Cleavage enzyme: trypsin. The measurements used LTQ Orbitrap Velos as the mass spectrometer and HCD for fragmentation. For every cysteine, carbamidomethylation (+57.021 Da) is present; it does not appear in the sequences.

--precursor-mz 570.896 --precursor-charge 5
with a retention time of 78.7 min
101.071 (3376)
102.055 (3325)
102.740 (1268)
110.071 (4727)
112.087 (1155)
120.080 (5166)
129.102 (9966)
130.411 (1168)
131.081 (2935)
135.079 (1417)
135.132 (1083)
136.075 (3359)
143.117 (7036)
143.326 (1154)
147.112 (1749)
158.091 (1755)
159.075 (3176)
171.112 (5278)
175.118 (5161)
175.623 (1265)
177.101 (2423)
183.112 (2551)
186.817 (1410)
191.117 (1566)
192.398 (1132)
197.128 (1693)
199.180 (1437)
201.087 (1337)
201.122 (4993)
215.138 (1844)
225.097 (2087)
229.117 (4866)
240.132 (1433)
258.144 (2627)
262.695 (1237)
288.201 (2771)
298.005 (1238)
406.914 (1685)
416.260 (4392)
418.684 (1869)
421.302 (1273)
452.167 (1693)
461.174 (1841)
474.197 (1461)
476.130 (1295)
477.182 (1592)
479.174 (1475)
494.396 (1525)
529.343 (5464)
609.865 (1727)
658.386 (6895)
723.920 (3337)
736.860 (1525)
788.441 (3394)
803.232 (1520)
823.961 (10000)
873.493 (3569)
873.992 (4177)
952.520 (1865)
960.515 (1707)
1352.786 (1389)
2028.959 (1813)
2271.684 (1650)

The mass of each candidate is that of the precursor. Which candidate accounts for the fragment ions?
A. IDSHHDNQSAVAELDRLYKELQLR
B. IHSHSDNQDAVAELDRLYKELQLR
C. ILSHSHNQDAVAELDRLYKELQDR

The peptide is IDSHHDNQSAVAELDRLYKELQLR (A).

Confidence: near certain
Fragment ions:
- 101.071: Q immonium
- 102.055: E immonium
- 110.071: H immonium
- 112.087: R-NH3 immonium
- 131.081: int. SA-CO
- 136.075: Y immonium
- 143.117: int. AV-CO
- 158.091: y1-NH3+
- 159.075: int. SA
- 171.112: int. AV
- 175.118: y1+
- 201.087: int. AE
- 201.122: a2+
- 225.097: int. SH
- 229.117: b2+
- 240.132: int. KE-H2O
- 258.144: int. KE
- 288.201: y2+
- 406.914: y9+++
- 416.260: y3+
- 474.197: b8++
- 477.182: int. DSHH
- 529.343: y4+
- 609.865: y9++
- 658.386: y5+
- 723.920: y11++
- 788.441: y12++
- 823.961: y13++
- 873.493: y14++
- 873.992: y14++ isotope
- 952.520: y16++